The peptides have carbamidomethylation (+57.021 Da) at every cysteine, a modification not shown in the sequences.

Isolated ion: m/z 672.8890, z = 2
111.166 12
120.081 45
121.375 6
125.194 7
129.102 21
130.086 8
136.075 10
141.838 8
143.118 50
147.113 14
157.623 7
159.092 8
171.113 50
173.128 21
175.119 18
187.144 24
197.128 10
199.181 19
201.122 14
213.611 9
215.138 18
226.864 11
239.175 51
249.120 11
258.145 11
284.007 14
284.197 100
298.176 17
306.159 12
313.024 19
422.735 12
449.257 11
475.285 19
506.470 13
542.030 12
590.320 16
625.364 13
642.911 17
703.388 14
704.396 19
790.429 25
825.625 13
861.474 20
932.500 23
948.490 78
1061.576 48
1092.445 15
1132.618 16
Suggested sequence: GLLLSASLDNTIK
P(correct): 99%
Not ruled out: none close
Formula: C59H105N15O20 | Monoisotopic mass: 1343.7660 Da | Precursor error: -1.9 ppm | Backbone bonds with an ion: 9 of 12 | Taxon: Homo sapiens | Residues whose order the peaks leave open: G1-L2, N10-I12
Ion assignments: y1-H2O 129.102 | y1-NH3 130.086 | a2 143.118 | y1 147.113 | b2 171.113 | internal LS-CO 173.128 | internal TI-CO 187.144 | internal TI-H2O 197.128 | internal LS 201.122 | internal TI 215.138 | b3 284.197 | y4 475.285 | y5 590.320 | y6 703.388 | y7 790.429 | y8 861.474 | y9 948.490 | y10 1061.576

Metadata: In terms of species, the sample is from Homo sapiens. Digestion: trypsin. Which fragmentation method? HCD.